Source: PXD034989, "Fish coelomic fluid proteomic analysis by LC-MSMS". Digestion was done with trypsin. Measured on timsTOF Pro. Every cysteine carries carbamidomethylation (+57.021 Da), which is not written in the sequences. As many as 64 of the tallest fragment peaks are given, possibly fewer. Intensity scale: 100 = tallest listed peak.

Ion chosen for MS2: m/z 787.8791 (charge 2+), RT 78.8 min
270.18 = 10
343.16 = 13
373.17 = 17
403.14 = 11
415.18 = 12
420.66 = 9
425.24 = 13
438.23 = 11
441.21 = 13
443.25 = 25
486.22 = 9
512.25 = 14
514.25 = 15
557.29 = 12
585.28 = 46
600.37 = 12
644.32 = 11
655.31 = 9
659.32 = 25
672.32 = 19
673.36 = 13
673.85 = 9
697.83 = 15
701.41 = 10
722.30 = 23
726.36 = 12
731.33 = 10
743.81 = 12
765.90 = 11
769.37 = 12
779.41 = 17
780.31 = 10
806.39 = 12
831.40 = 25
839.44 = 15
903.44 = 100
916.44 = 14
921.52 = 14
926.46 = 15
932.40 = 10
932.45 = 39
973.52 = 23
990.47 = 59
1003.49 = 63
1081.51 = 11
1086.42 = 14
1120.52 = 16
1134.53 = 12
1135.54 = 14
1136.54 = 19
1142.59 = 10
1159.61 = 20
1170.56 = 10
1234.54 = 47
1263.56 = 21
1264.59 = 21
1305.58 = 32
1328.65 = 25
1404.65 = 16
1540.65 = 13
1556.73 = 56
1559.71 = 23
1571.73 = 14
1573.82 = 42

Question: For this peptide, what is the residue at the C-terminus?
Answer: K, that is, lysine.

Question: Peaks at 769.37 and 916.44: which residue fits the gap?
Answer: The difference is 147.07, which corresponds to phenylalanine (F), residue mass 147.07.

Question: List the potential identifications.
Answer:
1) IGVADESPFFAM[+15.9949]FK [very strong]

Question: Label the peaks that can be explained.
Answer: [(270.18, "b(3)"), (343.16, "int(GVAD)"), (415.18, "int(VADE)"), (438.23, "b(5)-18"), (441.21, "y(3)"), (512.25, "y(4)"), (557.29, "a(6)"), (585.28, "b(6)"), (644.32, "a(7)"), (659.32, "y(5)"), (672.32, "b(7)"), (731.33, "y(13)^2+"), (769.37, "b(8)"), (806.39, "y(6)"), (839.44, "y(7)-64"), (903.44, "y(7)"), (916.44, "b(9)"), (990.47, "y(8)"), (1134.53, "b(11)"), (1135.54, "b(11) 13C"), (1136.54, "b(11) 13C2"), (1234.54, "y(10)"), (1263.56, "b(12)-18"), (1305.58, "y(11)"), (1404.65, "y(12)")]